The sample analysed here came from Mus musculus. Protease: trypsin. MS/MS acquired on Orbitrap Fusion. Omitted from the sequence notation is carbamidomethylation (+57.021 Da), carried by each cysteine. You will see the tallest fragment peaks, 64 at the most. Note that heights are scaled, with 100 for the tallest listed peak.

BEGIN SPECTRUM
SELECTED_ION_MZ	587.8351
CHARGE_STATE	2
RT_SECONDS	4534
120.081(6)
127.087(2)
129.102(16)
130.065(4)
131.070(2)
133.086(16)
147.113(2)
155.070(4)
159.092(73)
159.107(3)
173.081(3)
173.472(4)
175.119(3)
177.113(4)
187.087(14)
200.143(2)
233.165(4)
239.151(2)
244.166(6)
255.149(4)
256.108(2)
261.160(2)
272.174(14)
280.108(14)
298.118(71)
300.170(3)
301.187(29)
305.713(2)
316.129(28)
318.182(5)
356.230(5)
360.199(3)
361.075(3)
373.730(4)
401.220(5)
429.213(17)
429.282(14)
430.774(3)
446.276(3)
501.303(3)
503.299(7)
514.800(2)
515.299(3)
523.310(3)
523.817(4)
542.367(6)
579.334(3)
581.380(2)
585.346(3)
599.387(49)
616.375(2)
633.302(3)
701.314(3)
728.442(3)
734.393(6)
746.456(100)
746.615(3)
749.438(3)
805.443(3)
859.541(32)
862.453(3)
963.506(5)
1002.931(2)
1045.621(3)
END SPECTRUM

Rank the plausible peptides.
[Acetyl]-SWLFGIKGPK
Confidence in the match: 99%
Not ruled out: none in contention

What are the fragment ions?
imm(F) = 120.081, y1-H2O = 129.102, y1 = 147.113, imm(W) = 159.092, LF-CO internal = 233.165, y2 = 244.166, LF internal = 261.160, WL-CO internal = 272.174, b2-H2O = 298.118, WL internal = 300.170, y3 = 301.187, b2 = 316.129, LFG internal = 318.182, GIKG internal = 356.230, y7++ = 373.730, a3 = 401.220, b3 = 429.213, y4 = 429.282, FGIK internal = 446.276, y9-NH3++ = 514.800, y9++ = 523.310, y5 = 542.367, y6 = 599.387, b5 = 633.302, y7 = 746.456, y8 = 859.541, y9 = 1045.621
Probably mixed in: PGWSCLVTGAGGFLGQR (3+, m/z 588.29): y1 = 175.119, y3 = 360.199, y7 = 734.393, y9 = 862.453, y10 = 963.506